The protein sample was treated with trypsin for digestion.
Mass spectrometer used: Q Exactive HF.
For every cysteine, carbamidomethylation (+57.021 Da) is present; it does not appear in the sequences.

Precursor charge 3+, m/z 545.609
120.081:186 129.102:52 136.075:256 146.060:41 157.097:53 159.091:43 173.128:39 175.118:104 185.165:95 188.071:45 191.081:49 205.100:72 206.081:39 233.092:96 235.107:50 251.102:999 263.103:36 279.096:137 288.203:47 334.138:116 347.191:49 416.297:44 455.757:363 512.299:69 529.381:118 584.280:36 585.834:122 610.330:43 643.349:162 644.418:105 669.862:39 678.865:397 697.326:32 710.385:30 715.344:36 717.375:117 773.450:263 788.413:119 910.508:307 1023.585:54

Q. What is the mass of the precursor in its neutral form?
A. The expression (m/z − 1.00728) × 3 evaluates to 1633.805 Da.

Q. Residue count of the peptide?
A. Number of residues: 13.

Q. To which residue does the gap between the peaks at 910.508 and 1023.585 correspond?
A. The two peaks differ by 113.077; this matches leucine or isoleucine (L/I), residue mass 113.084.

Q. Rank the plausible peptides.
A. {"DYADFLHEDLKIR": "confident, 99%"}

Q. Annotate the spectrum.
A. 120.081 -> imm F, 136.075 -> imm Y, 175.118 -> y1, 235.107 -> int. YA, 251.102 -> a2, 263.103 -> int. DF, 279.096 -> b2, 288.203 -> y2, 334.138 -> int. ADF, 416.297 -> y3, 455.757 -> y7^2+, 512.299 -> y8^2+, 529.381 -> y4, 585.834 -> y9^2+, 643.349 -> y10^2+, 669.862 -> y11-18^2+, 678.865 -> y11^2+, 773.450 -> y6, 910.508 -> y7, 1023.585 -> y8

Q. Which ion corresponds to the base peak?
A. m/z 251.102 is due to a2, that is, the first 2 residues (DY), charge 1+, minus CO.

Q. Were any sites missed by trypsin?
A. 1 missed, following K11.